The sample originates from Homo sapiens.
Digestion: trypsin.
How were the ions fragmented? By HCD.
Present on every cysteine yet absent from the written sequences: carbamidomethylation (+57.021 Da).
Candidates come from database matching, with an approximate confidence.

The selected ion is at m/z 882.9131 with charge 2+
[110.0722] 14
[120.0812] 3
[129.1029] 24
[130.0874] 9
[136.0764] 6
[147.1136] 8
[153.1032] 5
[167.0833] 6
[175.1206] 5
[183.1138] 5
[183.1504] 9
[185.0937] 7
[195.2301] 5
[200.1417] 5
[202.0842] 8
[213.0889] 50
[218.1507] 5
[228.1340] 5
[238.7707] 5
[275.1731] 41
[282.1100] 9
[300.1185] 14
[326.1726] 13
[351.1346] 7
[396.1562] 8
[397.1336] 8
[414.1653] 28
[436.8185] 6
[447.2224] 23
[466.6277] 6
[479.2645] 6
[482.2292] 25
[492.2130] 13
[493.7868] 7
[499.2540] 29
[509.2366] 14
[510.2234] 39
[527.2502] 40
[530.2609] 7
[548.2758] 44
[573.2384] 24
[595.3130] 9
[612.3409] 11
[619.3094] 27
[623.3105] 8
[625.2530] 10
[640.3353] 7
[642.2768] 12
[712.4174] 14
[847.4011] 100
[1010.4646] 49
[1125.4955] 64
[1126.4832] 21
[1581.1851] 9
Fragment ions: y1 (147.1136) | y2 (218.1507) | y3 (275.1731) | y5 (447.2224) | y6 (548.2758) | y7 (619.3094) | y9 (847.4011) | y10 (1010.4646) | y11 (1125.4955) | b3 (326.1726) | b5 (527.2502) | b6 (640.3353) | y1-H2O (129.1029) | y1-NH3 (130.0874) | y2-H2O (200.1417) | y6-H2O (530.2609) | b5-H2O (509.2366) | b5-NH3 (510.2234) | b6-NH3 (623.3105) | a2 (183.1504) | a5 (499.2540) | a6 (612.3409) | PD-CO internal (185.0937) | SN internal (202.0842) | PD internal (213.0889) | NI internal (228.1340) | PDS-H2O internal (282.1100) | PDS internal (300.1185) | PDSN internal (414.1653) | PMATGD internal (573.2384) | PDSNID internal (642.2768) | Imm-Y (136.0764)
Peptide candidates:
#1 LPDSNIDYPMATGDGAK, near certain
Modifications: none; Formula: C75H117N19O28S; Theoretical neutral mass: 1763.8036 Da; Share of listed intensity explained: 79%; Cleavages seen: 11 of 16; Protein: Leucine-rich repeat transmembrane protein FLRT1 (FLRT1, Q9NZU1); Position in protein: 421-437; Species: Homo sapiens